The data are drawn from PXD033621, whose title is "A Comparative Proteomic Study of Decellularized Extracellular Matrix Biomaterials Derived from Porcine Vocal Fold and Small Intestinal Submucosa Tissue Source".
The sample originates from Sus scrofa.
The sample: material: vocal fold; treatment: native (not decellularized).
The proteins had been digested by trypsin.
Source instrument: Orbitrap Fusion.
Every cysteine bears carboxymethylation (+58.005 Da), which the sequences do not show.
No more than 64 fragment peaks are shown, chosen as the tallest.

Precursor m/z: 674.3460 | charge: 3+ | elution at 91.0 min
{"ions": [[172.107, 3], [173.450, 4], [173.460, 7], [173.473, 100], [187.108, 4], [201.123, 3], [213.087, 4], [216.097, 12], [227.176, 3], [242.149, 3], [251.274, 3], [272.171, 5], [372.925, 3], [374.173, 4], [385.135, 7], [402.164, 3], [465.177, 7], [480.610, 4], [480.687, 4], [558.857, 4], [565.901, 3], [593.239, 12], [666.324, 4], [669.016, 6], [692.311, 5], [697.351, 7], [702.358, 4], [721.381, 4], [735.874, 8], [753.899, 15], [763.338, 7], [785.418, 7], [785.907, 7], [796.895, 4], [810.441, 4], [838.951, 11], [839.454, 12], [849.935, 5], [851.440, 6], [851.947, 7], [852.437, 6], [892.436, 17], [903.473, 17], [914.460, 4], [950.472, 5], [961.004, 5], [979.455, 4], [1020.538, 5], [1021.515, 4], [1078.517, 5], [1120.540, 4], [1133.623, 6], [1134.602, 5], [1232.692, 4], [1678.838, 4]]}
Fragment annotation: y7 at 892.436; y8 +K at 1020.538; y9 +I at 1133.623; y10 +V at 1232.692; y11²⁺ +C at 697.351; y12²⁺ +L at 753.899; y13²⁺ +I at 810.441; y14²⁺ +G at 838.951; y15²⁺ +E at 903.473; b2 +TN at 216.097; b4 +EG at 402.164; b4-NH3 at 385.135; internal LCV at 374.173; y14²⁺+i at 839.454
Putative IDs:
* TNEGILCVIKPLNYEEK - 0.99
Monoisotopic mass: 2020.0187 Da; Mass error: -1.2 ppm; Share of listed intensity explained: 30%; Bonds covered: 9 of 16; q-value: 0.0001; Source protein: Desmocollin 2 (DSC2, A0A8D1HXR8); Residues: 412-428; Taxon: Sus scrofa; Neutral mass: 2020.016 Da